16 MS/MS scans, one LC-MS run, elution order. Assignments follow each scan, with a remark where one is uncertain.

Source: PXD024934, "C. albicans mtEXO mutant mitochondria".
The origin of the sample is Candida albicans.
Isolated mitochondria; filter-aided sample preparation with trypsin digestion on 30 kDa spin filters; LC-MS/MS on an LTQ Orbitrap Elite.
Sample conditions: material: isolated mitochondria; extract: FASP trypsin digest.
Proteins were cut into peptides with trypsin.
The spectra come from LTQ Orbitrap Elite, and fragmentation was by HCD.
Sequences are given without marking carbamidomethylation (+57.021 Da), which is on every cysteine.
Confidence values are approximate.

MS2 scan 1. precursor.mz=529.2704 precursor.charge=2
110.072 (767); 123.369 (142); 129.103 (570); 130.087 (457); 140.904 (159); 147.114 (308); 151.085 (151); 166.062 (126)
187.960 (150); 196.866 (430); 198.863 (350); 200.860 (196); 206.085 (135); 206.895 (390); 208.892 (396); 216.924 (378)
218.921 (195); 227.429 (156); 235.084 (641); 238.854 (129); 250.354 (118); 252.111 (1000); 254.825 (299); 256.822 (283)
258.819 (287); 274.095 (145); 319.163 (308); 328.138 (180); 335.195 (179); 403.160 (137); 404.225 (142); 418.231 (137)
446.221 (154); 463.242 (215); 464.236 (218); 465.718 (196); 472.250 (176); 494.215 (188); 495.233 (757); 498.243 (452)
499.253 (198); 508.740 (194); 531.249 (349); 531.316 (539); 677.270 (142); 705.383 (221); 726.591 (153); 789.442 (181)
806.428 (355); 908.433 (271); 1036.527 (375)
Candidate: NHTIQESTK
Conf.: confident
Mods: none; Formula: C43H72N14O17; Precursor mass error: +5.9 ppm; Matched intensity: 35%; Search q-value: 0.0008; Protein match: Large ribosomal subunit protein uL3m (CAALFM_CR00490WA, A0A1D8PRP6); Protein's organism: Candida albicans
What each peak is: 147.114 [y1], 335.195 [y3], 464.236 [y4], 705.383 [y6], 806.428 [y7], 472.250 [y8^2], 252.111 [b2], 129.103 [y1-H2O], 130.087 [y1-NH3], 463.242 [y8-H2O^2], 235.084 [b2-NH3], 110.072 [H immonium]

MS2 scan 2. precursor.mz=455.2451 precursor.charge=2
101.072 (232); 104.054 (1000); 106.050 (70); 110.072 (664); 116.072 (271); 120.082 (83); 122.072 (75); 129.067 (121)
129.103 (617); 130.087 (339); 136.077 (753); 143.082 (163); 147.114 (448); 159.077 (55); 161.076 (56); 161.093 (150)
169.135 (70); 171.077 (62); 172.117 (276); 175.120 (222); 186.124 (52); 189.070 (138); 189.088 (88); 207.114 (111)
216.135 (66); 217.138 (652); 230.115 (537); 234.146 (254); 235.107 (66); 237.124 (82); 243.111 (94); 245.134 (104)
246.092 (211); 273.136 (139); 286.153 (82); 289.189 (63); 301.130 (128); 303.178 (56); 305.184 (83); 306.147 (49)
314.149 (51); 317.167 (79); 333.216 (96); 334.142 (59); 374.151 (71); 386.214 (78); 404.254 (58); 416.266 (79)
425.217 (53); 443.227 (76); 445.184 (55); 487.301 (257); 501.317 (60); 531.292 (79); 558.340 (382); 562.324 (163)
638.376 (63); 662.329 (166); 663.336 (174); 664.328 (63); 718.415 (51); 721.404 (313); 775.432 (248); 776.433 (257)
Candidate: STYAAIQR
Conf.: confident
Mods: none; Formula: C39H64N12O13; Precursor mass error: +4.5 ppm; Matched intensity: 24%; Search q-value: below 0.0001; Protein match: Ubiquinone biosynthesis protein (CAALFM_C700300WA, A0A1D8PQJ9); Protein's organism: Candida albicans
What each peak is: 175.120 [y1], 303.178 [y2], 416.266 [y3], 487.301 [y4], 558.340 [y5], 721.404 [y6], 189.088 [b2], 286.153 [y2-NH3], 171.077 [b2-H2O], 334.142 [b3-H2O], 161.093 [a2], 306.147 [int. YAA], 101.072 [Q immonium], 136.077 [Y immonium]

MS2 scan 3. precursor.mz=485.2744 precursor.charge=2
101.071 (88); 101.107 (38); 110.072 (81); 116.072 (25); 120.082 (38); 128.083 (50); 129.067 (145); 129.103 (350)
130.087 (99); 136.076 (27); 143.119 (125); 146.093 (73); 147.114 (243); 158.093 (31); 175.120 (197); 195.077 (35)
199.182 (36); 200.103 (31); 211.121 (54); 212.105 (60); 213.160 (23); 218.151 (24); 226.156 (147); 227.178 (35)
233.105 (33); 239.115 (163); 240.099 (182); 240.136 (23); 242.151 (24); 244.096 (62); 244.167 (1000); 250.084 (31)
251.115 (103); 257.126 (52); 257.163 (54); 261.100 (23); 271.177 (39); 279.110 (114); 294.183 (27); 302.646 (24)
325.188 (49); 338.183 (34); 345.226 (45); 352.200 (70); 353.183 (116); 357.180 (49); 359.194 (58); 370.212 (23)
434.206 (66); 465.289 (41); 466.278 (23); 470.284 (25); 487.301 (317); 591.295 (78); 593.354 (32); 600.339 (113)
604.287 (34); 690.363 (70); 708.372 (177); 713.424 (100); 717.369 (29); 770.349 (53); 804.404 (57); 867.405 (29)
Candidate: QQLLQDPK
Conf.: confident
Mods: none; Formula: C42H72N12O14; Precursor mass error: +5.3 ppm; Matched intensity: 57%; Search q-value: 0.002; Protein match: Carboxymuconolactone decarboxylase-like domain-containing protein (CAALFM_C111890WA, Q5A3J2); Protein's organism: Candida albicans
What each peak is: 147.114 [y1], 244.167 [y2], 359.194 [y3], 600.339 [y5], 713.424 [y6], 257.126 [b2], 370.212 [b3], 129.103 [y1-H2O], 130.087 [y1-NH3], 226.156 [y2-H2O], 239.115 [b2-H2O], 240.099 [b2-NH3], 352.200 [b3-H2O], 353.183 [b3-NH3], 465.289 [b4-H2O], 708.372 [b6-H2O], 101.071 [a1], 199.182 [int. LL-CO], 227.178 [int. LL], 242.151 [int. QL], 244.096 [int. QD], 357.180 [int. LQD], 101.107 [K immonium]

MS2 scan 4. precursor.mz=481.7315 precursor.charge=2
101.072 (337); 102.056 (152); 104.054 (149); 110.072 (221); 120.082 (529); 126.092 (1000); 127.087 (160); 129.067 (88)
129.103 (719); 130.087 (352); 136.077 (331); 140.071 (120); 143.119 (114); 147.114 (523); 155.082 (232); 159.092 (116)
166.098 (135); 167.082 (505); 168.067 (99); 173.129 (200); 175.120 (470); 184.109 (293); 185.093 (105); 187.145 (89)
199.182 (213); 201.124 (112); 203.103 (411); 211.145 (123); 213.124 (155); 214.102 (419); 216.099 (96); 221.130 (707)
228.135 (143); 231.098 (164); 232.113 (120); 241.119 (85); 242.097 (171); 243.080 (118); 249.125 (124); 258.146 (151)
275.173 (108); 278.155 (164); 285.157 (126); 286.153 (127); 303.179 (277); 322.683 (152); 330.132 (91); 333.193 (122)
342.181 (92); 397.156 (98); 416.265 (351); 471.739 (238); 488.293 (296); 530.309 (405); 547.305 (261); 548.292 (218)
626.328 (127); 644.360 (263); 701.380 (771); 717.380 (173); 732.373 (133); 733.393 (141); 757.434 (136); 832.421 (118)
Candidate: TEEDPLMK
Conf.: probable
Mods: none; Formula: C40H67N9O16S; Precursor mass error: +6.0 ppm; Matched intensity: 19%; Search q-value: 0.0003; Protein match: tRNA threonylcarbamoyladenosine dehydratase (HMA1, A0A1D8PG18); Protein's organism: Candida albicans
What each peak is: 147.114 [y1], 278.155 [y2], 488.293 [y4], 231.098 [b2], 129.103 [y1-H2O], 130.087 [y1-NH3], 203.103 [a2], 102.056 [E immonium], 104.054 [M immonium]
Probably co-isolated: QMGPMIQR [z=2] - 175.120 [y1], 303.179 [y2], 416.265 [y3], 547.305 [y4], 644.360 [y5], 701.380 [y6], 832.421 [y7]

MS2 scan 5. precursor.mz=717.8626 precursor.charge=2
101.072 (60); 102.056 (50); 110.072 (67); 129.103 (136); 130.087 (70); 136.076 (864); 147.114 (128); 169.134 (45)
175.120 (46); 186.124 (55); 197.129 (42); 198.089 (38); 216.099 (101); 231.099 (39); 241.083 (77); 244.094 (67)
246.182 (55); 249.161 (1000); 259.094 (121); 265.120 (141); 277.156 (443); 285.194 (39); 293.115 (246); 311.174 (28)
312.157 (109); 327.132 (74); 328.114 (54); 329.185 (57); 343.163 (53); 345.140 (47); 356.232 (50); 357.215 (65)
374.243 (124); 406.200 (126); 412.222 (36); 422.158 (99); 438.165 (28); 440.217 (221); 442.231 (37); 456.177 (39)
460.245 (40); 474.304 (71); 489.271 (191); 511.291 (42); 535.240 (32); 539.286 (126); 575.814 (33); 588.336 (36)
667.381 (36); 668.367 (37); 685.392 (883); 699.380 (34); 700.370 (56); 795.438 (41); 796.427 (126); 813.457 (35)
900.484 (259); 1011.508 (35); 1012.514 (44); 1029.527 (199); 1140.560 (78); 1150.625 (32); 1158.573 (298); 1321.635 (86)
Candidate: IYEESQPVDQVK
Conf.: confident
Mods: none; Formula: C63H99N15O23; Precursor mass error: +4.8 ppm; Matched intensity: 91%; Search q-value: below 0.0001; Protein match: NADH:ubiquinone reductase (non-electrogenic) (NDE1, Q5AEC9); Protein's organism: Candida albicans
What each peak is: 147.114 [y1], 246.182 [y2], 374.243 [y3], 489.271 [y4], 588.336 [y5], 685.392 [y6], 813.457 [y7], 900.484 [y8], 1029.527 [y9], 1158.573 [y10], 1321.635 [y11], 277.156 [b2], 406.200 [b3], 535.240 [b4], 129.103 [y1-H2O], 130.087 [y1-NH3], 356.232 [y3-H2O], 357.215 [y3-NH3], 667.381 [y6-H2O], 668.367 [y6-NH3], 795.438 [y7-H2O], 796.427 [y7-NH3], 442.231 [y8-NH3^2], 1011.508 [y9-H2O], 1140.560 [y10-H2O], 249.161 [a2], 169.134 [int. PV-CO], 197.129 [int. PV], 198.089 [int. SQ-H2O], 216.099 [int. SQ], 231.099 [int. EE-CO], 241.083 [int. EE-H2O], 244.094 [int. DQ], 259.094 [int. EE], 265.120 [int. YE-CO], 293.115 [int. YE], 312.157 [int. PVD], 327.132 [int. ESQ-H2O], 343.163 [int. VDQ], 345.140 [int. ESQ], 412.222 [int. SQPV], 422.158 [int. YEE], 440.217 [int. QPVD], 539.286 [int. PVDQV], 101.072 [Q immonium], 102.056 [E immonium], 136.076 [Y immonium], 1012.514 [y9-H2O M+1]

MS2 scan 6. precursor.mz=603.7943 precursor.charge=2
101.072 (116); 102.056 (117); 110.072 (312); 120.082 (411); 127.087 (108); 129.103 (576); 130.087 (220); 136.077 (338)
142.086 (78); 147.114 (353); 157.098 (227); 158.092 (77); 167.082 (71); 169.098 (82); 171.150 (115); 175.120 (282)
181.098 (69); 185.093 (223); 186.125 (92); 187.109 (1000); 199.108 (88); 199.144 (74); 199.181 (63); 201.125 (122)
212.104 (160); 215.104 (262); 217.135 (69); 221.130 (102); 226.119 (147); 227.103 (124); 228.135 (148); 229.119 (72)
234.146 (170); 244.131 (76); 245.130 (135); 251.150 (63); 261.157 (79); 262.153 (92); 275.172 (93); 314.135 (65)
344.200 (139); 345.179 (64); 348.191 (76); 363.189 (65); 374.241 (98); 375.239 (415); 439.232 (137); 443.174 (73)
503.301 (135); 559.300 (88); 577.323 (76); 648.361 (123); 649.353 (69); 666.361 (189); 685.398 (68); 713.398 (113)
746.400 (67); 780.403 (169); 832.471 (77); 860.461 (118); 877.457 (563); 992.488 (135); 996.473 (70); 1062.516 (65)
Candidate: DVDPNYQLSR
Conf.: confident
Mods: none; Formula: C51H79N15O19; Precursor mass error: +5.3 ppm; Matched intensity: 39%; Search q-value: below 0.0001; Protein match: Nucleoporin NDC1 (CAALFM_C600560WA, A0A1D8PPE5); Protein's organism: Candida albicans
What each peak is: 175.120 [y1], 262.153 [y2], 375.239 [y3], 503.301 [y4], 666.361 [y5], 780.403 [y6], 877.457 [y7], 439.232 [y7^2], 992.488 [y8], 215.104 [b2], 158.092 [y1-NH3], 245.130 [y2-NH3], 187.109 [a2], 101.072 [Q immonium], 136.077 [Y immonium]

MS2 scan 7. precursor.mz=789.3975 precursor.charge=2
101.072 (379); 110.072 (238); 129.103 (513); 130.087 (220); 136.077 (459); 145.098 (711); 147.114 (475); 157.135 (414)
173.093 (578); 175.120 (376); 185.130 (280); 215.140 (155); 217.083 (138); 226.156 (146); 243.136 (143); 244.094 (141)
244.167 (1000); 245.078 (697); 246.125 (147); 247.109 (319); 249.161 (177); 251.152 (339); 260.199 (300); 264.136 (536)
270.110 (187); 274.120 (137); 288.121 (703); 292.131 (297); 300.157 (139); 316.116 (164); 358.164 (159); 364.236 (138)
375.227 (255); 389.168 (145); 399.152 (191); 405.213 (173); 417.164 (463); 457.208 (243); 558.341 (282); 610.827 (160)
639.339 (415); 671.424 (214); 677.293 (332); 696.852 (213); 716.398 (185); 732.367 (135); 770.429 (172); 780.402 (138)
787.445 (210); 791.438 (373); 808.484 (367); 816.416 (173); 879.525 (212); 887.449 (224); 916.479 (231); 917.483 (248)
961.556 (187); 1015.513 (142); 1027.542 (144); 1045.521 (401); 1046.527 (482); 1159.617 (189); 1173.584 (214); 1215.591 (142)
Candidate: QYLSAQASAVEADPK
Conf.: confident
Mods: none; Formula: C68H108N18O25; Precursor mass error: +4.5 ppm; Matched intensity: 30%; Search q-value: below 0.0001; Protein match: Cytochrome b-c1 complex reductase subunit, mitochondrial (COR1, A0A1D8PP59); Protein's organism: Candida albicans
What each peak is: 147.114 [y1], 244.167 [y2], 816.416 [y8], 887.449 [y9], 1015.513 [y10], 1173.584 [y12], 292.131 [b2], 405.213 [b3], 129.103 [y1-H2O], 130.087 [y1-NH3], 226.156 [y2-H2O], 274.120 [b2-H2O], 101.072 [a1], 264.136 [a2], 780.402 [precursor-H2O^2], 300.157 [int. AVE], 316.116 [int. EAD], 136.077 [Y immonium]
Probably co-isolated: TADEIEEANQVDIK [z=2] - 173.093 [b2], 260.199 [y2], 288.121 [b3], 375.227 [y3], 417.164 [b4], 716.398 [y6], 916.479 [y8], 1045.521 [y9]

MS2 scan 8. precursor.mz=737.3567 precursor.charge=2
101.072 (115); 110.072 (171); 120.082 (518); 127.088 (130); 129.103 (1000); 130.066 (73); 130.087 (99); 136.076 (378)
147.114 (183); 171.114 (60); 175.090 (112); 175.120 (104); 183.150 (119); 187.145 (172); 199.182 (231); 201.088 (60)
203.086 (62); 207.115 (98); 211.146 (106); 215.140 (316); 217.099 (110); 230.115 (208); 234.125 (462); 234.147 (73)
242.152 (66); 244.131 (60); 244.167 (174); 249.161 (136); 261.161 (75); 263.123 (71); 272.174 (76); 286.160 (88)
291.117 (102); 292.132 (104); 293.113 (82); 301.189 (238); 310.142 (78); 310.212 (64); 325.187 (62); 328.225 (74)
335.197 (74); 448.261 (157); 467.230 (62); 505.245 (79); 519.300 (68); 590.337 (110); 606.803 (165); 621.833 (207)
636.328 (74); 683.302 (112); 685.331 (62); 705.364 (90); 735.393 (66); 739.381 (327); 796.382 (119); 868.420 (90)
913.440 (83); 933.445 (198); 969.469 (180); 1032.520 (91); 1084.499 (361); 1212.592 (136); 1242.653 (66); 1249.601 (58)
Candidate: NFKDTYDAAFGPK
Conf.: confident
Mods: none; Formula: C68H96N16O21; Precursor mass error: +3.6 ppm; Matched intensity: 47%; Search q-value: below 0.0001; Protein match: Mitochondrial thiamine pyrophosphate carrier 1 (YHM1, A0A1D8PPR4); Protein's organism: Candida albicans
What each peak is: 147.114 [y1], 244.167 [y2], 301.189 [y3], 448.261 [y4], 519.300 [y5], 590.337 [y6], 705.364 [y7], 868.420 [y8], 969.469 [y9], 1084.499 [y10], 1212.592 [y11], 606.803 [y11^2], 505.245 [b4], 129.103 [y1-H2O], 130.087 [y1-NH3], 234.125 [a2], 120.082 [F immonium], 136.076 [Y immonium]

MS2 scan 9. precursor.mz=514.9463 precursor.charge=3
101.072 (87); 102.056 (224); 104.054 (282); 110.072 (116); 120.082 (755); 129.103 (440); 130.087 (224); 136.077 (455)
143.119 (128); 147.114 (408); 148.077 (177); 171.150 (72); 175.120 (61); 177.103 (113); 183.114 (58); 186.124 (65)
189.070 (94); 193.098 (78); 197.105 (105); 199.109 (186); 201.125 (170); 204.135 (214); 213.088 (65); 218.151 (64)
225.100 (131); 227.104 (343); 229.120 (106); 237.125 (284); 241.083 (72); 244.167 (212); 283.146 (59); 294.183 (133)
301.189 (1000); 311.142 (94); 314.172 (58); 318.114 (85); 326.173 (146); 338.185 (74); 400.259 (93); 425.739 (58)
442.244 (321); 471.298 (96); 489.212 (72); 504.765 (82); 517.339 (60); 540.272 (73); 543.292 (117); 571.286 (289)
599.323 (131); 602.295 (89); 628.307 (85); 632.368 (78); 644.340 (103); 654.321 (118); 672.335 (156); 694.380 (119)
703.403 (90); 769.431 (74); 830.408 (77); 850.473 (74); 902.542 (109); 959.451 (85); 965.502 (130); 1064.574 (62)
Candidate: TYSHLLDELAVPGK
Conf.: confident
Mods: none; Formula: C70H111N17O22; Precursor mass error: +5.3 ppm; Matched intensity: 40%; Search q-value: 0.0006
What each peak is: 147.114 [y1], 204.135 [y2], 301.189 [y3], 400.259 [y4], 471.298 [y5], 489.212 [b4], 602.295 [b5], 830.408 [b7], 959.451 [b8], 129.103 [y1-H2O], 130.087 [y1-NH3], 186.124 [y2-H2O], 237.125 [a2], 314.172 [int. ELA], 338.185 [int. SHL], 102.056 [E immonium], 110.072 [H immonium], 136.077 [Y immonium]

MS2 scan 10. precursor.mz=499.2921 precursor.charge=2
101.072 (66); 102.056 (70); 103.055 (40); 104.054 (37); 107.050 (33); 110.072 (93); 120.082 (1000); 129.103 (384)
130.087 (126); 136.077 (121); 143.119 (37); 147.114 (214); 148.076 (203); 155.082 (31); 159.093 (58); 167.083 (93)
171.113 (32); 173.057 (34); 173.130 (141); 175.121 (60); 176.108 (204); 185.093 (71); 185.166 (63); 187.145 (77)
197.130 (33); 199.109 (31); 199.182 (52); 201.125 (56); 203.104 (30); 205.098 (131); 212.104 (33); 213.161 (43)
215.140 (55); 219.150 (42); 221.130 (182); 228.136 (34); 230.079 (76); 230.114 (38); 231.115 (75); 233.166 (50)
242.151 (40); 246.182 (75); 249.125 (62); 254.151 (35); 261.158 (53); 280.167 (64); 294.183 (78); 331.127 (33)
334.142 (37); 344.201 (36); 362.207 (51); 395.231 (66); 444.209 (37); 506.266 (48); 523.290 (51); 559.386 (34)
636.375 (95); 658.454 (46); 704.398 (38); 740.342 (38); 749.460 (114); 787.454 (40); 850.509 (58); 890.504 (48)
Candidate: FTLLQTFK
Conf.: confident
Mods: none; Formula: C49H76N10O12; Precursor mass error: +5.2 ppm; Matched intensity: 55%; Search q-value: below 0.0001; Protein match: Utp4p (UTP4, A0A1D8PJD3); Protein's organism: Candida albicans
What each peak is: 147.114 [y1], 294.183 [y2], 395.231 [y3], 523.290 [y4], 636.375 [y5], 749.460 [y6], 850.509 [y7], 249.125 [b2], 362.207 [b3], 704.398 [b6], 129.103 [y1-H2O], 130.087 [y1-NH3], 506.266 [y4-NH3], 231.115 [b2-H2O], 344.201 [b3-H2O], 221.130 [a2], 187.145 [int. TL-CO], 197.130 [int. TL-H2O], 212.104 [int. QT-H2O], 215.140 [int. TL], 230.114 [int. QT], 242.151 [int. LQ], 101.072 [Q immonium], 120.082 [F immonium]

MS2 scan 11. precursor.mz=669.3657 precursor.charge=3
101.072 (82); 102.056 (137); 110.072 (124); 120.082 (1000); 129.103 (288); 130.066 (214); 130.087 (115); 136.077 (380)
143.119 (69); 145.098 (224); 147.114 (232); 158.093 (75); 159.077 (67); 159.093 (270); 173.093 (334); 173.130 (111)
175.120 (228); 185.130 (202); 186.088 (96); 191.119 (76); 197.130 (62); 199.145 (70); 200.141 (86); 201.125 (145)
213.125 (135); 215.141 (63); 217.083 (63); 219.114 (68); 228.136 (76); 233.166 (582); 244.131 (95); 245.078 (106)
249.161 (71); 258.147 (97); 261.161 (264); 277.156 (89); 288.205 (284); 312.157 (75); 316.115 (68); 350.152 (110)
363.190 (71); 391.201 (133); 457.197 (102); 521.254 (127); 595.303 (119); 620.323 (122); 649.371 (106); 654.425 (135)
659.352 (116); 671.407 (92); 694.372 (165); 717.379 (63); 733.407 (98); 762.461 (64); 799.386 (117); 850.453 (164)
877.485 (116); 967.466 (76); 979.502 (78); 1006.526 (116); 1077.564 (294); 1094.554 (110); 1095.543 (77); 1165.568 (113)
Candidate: KGIILEPVDEISSYVSEK
Conf.: probable
Mods: none; Formula: C90H148N20O31; Precursor mass error: +6.6 ppm; Matched intensity: 24%; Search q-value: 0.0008; Protein match: DUF221-domain-containing protein (CAALFM_C109430WA, A0A1D8PEK8); Protein's organism: Candida albicans
What each peak is: 147.114 [y1], 363.190 [y3], 799.386 [y7], 521.254 [y9^2], 654.425 [b6], 129.103 [y1-H2O], 130.087 [y1-NH3], 258.147 [y2-H2O], 130.066 [y2-NH3^2], 173.093 [y3-H2O^2], 312.157 [int. PVD], 102.056 [E immonium], 136.077 [Y immonium]
Probably co-isolated: TAADEGVVSFWR [z=2] - 175.120 [y1], 244.131 [b3], 595.303 [y4], 694.372 [y5], 979.502 [y8], 1165.568 [y10]

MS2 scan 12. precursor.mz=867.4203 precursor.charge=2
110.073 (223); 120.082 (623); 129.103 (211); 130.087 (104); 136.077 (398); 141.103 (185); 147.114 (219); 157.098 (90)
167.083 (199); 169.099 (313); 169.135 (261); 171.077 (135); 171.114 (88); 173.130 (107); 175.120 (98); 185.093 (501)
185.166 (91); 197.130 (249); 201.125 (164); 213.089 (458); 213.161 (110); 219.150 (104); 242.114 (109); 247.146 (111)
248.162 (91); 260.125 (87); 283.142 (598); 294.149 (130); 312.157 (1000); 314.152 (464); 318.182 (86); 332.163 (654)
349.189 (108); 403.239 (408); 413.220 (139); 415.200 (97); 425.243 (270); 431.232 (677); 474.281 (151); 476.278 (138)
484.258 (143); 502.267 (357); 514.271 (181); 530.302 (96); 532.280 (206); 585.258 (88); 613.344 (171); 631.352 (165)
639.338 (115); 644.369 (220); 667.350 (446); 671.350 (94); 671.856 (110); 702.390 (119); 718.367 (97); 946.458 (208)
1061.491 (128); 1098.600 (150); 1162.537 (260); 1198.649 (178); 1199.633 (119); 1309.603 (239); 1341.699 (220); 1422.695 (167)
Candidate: DPVLFTDGSYYDLTK
Conf.: confident
Mods: none; Formula: C80H116N16O27; Precursor mass error: +3.7 ppm; Matched intensity: 36%; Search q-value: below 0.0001; Protein match: Acyl-coenzyme A oxidase (POX1-3, Q5AJD9); Protein's organism: Candida albicans
What each peak is: 147.114 [y1], 248.162 [y2], 476.278 [y4], 639.338 [y5], 946.458 [y8], 1061.491 [y9], 1162.537 [y10], 1309.603 [y11], 1422.695 [y12], 213.089 [b2], 312.157 [b3], 425.243 [b4], 129.103 [y1-H2O], 130.087 [y1-NH3], 294.149 [b3-H2O], 185.093 [a2], 120.082 [F immonium], 136.077 [Y immonium]

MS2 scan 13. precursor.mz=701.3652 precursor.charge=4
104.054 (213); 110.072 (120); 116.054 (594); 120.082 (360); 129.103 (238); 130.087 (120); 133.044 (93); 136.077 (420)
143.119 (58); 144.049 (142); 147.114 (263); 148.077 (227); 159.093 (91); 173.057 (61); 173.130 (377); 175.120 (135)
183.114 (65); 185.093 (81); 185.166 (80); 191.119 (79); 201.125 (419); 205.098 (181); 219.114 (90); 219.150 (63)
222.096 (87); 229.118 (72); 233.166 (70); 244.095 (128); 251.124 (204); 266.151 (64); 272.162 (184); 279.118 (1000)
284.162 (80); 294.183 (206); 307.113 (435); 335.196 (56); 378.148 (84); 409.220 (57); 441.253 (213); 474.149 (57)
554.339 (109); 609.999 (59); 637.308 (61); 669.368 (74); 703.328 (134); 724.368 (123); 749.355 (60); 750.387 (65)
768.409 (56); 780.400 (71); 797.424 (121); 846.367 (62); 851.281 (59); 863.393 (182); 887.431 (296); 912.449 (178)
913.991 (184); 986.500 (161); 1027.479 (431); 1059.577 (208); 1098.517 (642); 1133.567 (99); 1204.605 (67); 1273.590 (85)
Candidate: DKLDYNNIPSVIFSHPEAGSIGLSTK
Conf.: possible
What each peak is: 147.114 [y1], 335.196 [y3], 1059.577 [y11], 913.991 [y18^2], 749.355 [b6], 863.393 [b7], 129.103 [y1-H2O], 130.087 [y1-NH3], 159.093 [y3-H2O^2], 846.367 [b7-NH3], 912.449 [b16-NH3^2], 266.151 [int. PSV-H2O], 284.162 [int. PSV], 110.072 [H immonium], 120.082 [F immonium], 136.077 [Y immonium]

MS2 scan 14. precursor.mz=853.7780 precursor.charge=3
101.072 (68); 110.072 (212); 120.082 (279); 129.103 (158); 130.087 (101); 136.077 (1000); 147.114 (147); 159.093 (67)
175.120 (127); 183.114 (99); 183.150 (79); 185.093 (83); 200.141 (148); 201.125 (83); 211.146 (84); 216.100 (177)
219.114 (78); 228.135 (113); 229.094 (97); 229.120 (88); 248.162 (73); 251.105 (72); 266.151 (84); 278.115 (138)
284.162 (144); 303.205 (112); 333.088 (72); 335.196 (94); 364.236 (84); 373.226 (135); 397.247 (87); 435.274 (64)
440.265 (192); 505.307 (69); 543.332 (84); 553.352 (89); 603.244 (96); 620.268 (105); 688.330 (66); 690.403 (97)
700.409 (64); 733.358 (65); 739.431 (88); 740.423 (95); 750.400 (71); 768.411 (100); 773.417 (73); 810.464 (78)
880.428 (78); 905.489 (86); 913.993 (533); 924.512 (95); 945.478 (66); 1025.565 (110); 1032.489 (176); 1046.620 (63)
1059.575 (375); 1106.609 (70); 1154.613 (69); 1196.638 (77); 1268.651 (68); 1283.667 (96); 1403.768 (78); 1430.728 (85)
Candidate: LDYNNIPSVIFSHPEAGSIGLSTK
Conf.: probable
Mods: none; Formula: C115H179N29O37; Precursor mass error: +4.1 ppm; Matched intensity: 61%; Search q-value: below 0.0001; Protein match: Glutathione reductase (GLR1, Q59NQ5); Protein's organism: Candida albicans
What each peak is: 147.114 [y1], 248.162 [y2], 335.196 [y3], 1059.575 [y11], 1196.638 [y12], 1283.667 [y13], 1430.728 [y14], 913.993 [y18^2], 229.120 [b2], 620.268 [b5], 733.358 [b6], 129.103 [y1-H2O], 130.087 [y1-NH3], 603.244 [b5-NH3], 201.125 [a2], 183.150 [int. IP-CO], 185.093 [int. PS], 200.141 [int. NI-CO], 211.146 [int. IP], 216.100 [int. AGS], 228.135 [int. NI], 229.094 [int. NN], 266.151 [int. PSV-H2O], 278.115 [int. YN], 284.162 [int. PSV], 397.247 [int. IPSV], 110.072 [H immonium], 120.082 [F immonium], 136.077 [Y immonium]

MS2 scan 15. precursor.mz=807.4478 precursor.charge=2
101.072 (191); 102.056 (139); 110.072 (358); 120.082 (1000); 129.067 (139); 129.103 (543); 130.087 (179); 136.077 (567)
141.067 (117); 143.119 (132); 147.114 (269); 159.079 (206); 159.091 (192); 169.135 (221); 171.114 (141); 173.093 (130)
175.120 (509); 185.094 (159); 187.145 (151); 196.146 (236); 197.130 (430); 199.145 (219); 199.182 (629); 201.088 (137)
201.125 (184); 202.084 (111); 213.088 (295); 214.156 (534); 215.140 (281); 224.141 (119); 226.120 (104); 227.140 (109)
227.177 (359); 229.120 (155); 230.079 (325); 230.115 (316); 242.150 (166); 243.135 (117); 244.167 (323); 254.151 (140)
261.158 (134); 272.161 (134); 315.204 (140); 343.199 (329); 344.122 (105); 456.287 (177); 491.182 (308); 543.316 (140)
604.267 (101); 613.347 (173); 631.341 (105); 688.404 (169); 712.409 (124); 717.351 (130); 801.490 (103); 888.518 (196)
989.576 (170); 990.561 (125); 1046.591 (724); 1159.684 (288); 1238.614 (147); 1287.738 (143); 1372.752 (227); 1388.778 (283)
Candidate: QLPDYDILIADLPK
Conf.: probable
Mods: none; Formula: C75H120N16O23; Precursor mass error: +6.1 ppm; Matched intensity: 22%; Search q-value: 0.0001
What each peak is: 147.114 [y1], 244.167 [y2], 543.316 [y5], 1372.752 [y12], 242.150 [b2], 129.103 [y1-H2O], 130.087 [y1-NH3], 227.140 [y2-NH3], 224.141 [b2-H2O], 101.072 [a1], 214.156 [a2], 136.077 [Y immonium]
Probably co-isolated: IITGALGTSIATILDR [z=2] - 175.120 [y1], 227.177 [b2], 456.287 [b5], 688.404 [y6], 801.490 [y7], 888.518 [y8], 1046.591 [y10], 1287.738 [y13], 1388.778 [y14]

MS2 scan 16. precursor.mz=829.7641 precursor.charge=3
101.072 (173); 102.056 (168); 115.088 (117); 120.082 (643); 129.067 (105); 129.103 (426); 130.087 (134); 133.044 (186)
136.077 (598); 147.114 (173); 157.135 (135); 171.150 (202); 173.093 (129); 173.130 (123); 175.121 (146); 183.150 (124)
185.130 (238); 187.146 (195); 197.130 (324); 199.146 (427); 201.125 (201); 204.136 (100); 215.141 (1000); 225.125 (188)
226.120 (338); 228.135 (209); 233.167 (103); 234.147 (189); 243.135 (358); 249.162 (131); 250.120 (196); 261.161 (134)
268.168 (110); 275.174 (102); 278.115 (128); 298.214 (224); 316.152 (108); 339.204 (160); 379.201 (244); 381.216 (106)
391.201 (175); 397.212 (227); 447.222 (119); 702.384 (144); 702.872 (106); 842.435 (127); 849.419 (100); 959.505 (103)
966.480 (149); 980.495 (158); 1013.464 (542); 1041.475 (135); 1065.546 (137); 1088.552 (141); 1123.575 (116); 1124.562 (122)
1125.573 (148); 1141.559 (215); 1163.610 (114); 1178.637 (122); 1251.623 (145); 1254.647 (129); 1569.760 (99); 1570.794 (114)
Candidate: ELATINYLSDLIKPYNEEFSK
Conf.: probable
Mods: none; Formula: C114H175N25O37; Precursor mass error: +5.0 ppm; Matched intensity: 43%; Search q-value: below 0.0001; Protein match: 5'-deoxynucleotidase (CAALFM_CR03020CA, Q5A1X9); Protein's organism: Candida albicans
What each peak is: 147.114 [y1], 234.147 [y2], 381.216 [y3], 1013.464 [y8], 1141.559 [y9], 1254.647 [y10], 980.495 [y16^2], 243.135 [b2], 129.103 [y1-H2O], 130.087 [y1-NH3], 225.125 [b2-H2O], 397.212 [b4-H2O], 102.056 [a1], 215.141 [a2], 316.152 [int. LSD], 391.201 [int. INY], 120.082 [F immonium], 136.077 [Y immonium]
Probably co-isolated: LAAPQLVQMFIGDGAK [z=2] - 185.130 [b2], 275.174 [y3], 447.222 [y5], 966.480 [y9], 1065.546 [y10], 1178.637 [y11]